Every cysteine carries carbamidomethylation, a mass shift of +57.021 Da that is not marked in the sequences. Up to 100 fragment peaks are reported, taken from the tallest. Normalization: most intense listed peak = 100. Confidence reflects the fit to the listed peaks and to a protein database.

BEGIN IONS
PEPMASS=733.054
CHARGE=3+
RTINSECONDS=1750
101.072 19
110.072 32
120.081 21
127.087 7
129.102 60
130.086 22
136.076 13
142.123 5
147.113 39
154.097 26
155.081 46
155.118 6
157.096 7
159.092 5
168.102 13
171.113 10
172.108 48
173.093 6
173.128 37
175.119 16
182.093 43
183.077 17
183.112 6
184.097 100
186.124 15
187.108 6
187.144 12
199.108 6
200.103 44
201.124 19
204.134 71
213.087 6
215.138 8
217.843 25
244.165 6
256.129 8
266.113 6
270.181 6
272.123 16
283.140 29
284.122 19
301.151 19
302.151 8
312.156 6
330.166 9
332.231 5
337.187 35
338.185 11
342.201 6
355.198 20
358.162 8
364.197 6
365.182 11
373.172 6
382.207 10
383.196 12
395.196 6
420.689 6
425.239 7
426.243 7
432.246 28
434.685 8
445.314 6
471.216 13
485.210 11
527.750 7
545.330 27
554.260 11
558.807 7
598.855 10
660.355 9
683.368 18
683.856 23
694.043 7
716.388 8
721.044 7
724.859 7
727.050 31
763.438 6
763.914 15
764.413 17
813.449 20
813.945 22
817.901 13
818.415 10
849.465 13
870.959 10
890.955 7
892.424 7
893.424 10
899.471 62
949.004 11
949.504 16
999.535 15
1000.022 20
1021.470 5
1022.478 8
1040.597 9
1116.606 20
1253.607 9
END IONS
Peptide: QATVGDVNTDRPGLLDLK(succ)GK [secure, 99%]
Modifications: succinylation on K18 | Formula: C93H157N27O34 | Explained intensity: 58% | Backbone bonds with an ion: 13 of 19 | Protein's organism: Mus musculus | Precursor neutral mass: 2196.140 Da
Interpreted peaks: 147.11 y1, 204.13 y2, 432.25 y3, 545.33 y4, 660.36 y5, 1040.60 y9, 598.86 y10^2, 763.91 y13^2, 813.45 y14^2, 870.96 y15^2, 899.47 y16^2, 949.00 y17^2, 999.54 y18^2, 200.10 b2, 301.15 b3, 129.10 y1-H2O, 130.09 y1-NH3, 186.12 y2-H2O, 187.11 y2-NH3, 890.96 y16-NH3^2, 182.09 b2-H2O, 183.08 b2-NH3, 283.14 b3-H2O, 284.12 b3-NH3, 382.21 b4-H2O, 383.20 b4-NH3, 554.26 b6-H2O, 817.90 b16-H2O^2, 101.07 a1, 172.11 a2, 727.05 prec-H2O^3, 127.09 internal PG-CO, 155.08 internal PG, 157.10 internal VG, 171.11 internal GL, 173.09 internal AT, 173.13 internal TV-CO, 183.11 internal TV-H2O, 201.12 internal TV, 272.12 internal VGD, 342.20 internal LK(succ), 373.17 internal TVGD, 764.41 y13^2 iso1, 813.95 y14^2 iso1, 949.50 y17^2 iso1

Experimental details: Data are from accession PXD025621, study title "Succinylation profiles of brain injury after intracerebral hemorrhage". In terms of species, the sample is from Mus musculus. Digestion was done with trypsin. Fragment spectra were generated by HCD and measured on Q Exactive HF.